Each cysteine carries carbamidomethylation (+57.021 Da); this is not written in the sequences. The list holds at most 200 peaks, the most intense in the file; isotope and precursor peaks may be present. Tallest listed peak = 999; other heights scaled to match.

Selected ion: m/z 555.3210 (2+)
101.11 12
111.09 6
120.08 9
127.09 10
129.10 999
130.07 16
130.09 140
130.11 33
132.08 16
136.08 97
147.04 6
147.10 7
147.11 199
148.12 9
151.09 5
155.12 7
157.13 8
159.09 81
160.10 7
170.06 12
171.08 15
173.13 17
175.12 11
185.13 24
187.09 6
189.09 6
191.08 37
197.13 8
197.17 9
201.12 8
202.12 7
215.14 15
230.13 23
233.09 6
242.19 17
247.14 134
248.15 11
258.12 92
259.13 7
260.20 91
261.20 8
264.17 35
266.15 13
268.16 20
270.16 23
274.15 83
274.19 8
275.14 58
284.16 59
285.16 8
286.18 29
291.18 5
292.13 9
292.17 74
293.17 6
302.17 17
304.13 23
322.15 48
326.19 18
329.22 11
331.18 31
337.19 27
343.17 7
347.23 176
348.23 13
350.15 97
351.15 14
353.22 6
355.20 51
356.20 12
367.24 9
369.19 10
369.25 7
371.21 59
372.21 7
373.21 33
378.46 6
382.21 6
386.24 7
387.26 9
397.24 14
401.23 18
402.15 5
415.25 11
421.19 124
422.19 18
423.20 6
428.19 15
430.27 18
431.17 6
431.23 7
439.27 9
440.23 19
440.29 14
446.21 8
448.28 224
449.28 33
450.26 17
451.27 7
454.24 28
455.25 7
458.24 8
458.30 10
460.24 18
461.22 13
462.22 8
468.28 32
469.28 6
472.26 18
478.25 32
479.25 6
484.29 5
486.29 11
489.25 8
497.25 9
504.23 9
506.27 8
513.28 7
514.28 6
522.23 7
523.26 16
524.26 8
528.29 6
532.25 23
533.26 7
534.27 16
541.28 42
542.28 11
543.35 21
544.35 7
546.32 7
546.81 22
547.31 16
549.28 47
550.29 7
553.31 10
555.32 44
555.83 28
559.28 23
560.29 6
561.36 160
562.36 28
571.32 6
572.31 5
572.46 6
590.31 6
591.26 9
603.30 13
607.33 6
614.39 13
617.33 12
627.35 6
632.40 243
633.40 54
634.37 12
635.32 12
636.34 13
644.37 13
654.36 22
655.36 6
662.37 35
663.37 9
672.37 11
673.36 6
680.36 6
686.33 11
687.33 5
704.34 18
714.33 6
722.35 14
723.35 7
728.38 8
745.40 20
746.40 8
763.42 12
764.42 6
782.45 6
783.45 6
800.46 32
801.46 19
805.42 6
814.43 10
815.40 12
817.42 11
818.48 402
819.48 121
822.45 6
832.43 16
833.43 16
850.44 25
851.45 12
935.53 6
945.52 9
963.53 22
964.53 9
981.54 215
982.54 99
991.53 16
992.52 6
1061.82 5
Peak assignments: 147.11 = y1 +K, 260.20 = y2 +L, 347.23 = y3 +S, 448.28 = y4 +T, 561.36 = y5 +L, 632.40 = y6 +A, 818.48 = y7 +W, 981.54 = y8 +Y, 292.17 = b2 +KY, 478.25 = b3 +W, 549.28 = b4 +A, 662.37 = b5 +L, 763.42 = b6 +T, 382.21 = b6 2+, 850.44 = b7 +S, 963.53 = b8 +L, 129.10 = y1-H2O, 130.09 = y1-NH3, 242.19 = y2-H2O, 329.22 = y3-H2O, 430.27 = y4-H2O, 543.35 = y5-H2O, 614.39 = y6-H2O, 800.46 = y7-H2O, 401.23 = y7-NH3 2+, 274.15 = b2-H2O, 275.14 = b2-NH3, 460.24 = b3-H2O, 461.22 = b3-NH3, 532.25 = b4-NH3, 745.40 = b6-H2O, 373.21 = b6-H2O 2+, 832.43 = b7-H2O, 945.52 = b8-H2O, 101.11 = a1, 264.17 = a2, 634.37 = a5, 822.45 = a7, 546.32 = p-H2O 2+, 555.32 = p 2+, 157.13 = int AL-CO, 171.08 = int TS-H2O, 173.13 = int SL-CO, 185.13 = int AL, 189.09 = int TS, 197.13 = int LT-H2O, 201.12 = int SL, 215.14 = int LT, 230.13 = int WA-CO, 258.12 = int WA, 268.16 = int ALT-H2O, 284.16 = int LTS-H2O, 286.18 = int ALT, 302.17 = int LTS, 322.15 = int YW-CO, 350.15 = int YW, 371.21 = int WAL, 415.25 = int LTSL, 421.19 = int YWA, 472.26 = int WALT, 534.27 = int YWAL, 136.08 = immonium Y, 159.09 = immonium W, 130.11 = y1-H2O isotope, 148.12 = y1 isotope, 160.10 = immonium W isotope, 259.13 = int WA isotope, 261.20 = y2 isotope, 285.16 = int LTS-H2O isotope, 293.17 = b2 isotope, 348.23 = y3 isotope, 351.15 = int YW isotope, 372.21 = int WAL isotope, 422.19 = int YWA isotope, 449.28 = y4 isotope, 462.22 = b3-NH3 isotope, 479.25 = b3 isotope, 533.26 = b4-NH3 isotope, 562.36 = y5 isotope, 633.40 = y6 isotope, 663.37 = b5 isotope, 764.42 = b6 isotope, 801.46 = y7-H2O isotope, 819.48 = y7 isotope, 833.43 = b7-H2O isotope, 851.45 = b7 isotope, 964.53 = b8 isotope, 982.54 = y8 isotope
Top candidate: KYWALTSLK
Assignment confidence: firm
Mods: none; Chemical formula: C54H84N12O13; Explained intensity: 78%; Backbone bonds with an ion: 8 of 8; Stretches of unproven order: none

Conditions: Conditions of this sample: run type: standard. Precursor fragmentation: HCD. The sample consists of synthetic peptides.